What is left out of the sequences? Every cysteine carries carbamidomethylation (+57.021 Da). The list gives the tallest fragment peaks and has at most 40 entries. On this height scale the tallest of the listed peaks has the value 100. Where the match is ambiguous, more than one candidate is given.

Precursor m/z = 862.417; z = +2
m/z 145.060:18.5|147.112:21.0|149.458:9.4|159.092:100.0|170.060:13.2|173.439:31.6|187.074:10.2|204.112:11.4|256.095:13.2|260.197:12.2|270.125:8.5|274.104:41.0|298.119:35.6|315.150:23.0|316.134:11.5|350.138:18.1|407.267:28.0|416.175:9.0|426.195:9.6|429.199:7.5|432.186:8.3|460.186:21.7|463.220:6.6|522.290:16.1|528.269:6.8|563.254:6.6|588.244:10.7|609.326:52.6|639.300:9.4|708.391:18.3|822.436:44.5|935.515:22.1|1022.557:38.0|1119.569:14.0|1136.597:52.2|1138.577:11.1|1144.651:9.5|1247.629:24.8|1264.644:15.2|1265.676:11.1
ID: SGEWQNSINVSDFIK
ID confidence: 99%
Modifications: none
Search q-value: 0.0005
From protein: Formate acetyltransferase (pflB, D5RDZ7)
Location: 9-23
Precursor neutral mass: 1722.819 Da
Peak identities:
m/z 145.060:18.5 b2+|147.112:21.0 y1+|149.458:9.4 ?|159.092:100.0 imm W|170.060:13.2 ?|173.439:31.6 ?|187.074:10.2 ?|204.112:11.4 ?|256.095:13.2 b3-H2O+|260.197:12.2 y2+|270.125:8.5 ?|274.104:41.0 b3+|298.119:35.6 ?|315.150:23.0 ?|316.134:11.5 ?|350.138:18.1 int(SDF)|407.267:28.0 y3+|416.175:9.0 int(NVSD)|426.195:9.6 ?|429.199:7.5 ?|432.186:8.3 a4+|460.186:21.7 b4+|463.220:6.6 int(SDFI)|522.290:16.1 y4+|528.269:6.8 ?|563.254:6.6 ?|588.244:10.7 b5+|609.326:52.6 y5+|639.300:9.4 ?|708.391:18.3 y6+|822.436:44.5 y7+|935.515:22.1 y8+|1022.557:38.0 y9+|1119.569:14.0 y10-NH3+|1136.597:52.2 y10+|1138.577:11.1 ?|1144.651:9.5 ?|1247.629:24.8 y11-NH3+|1264.644:15.2 y11+|1265.676:11.1 ?

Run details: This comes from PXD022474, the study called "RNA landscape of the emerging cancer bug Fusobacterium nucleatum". In terms of species, the sample is from Fusobacterium nucleatum subsp. nucleatum ATCC 23726. Sample details: strain: ATCC 23726. The sample was digested using trypsin. The instrument was Orbitrap Fusion, and the fragmentation method was HCD.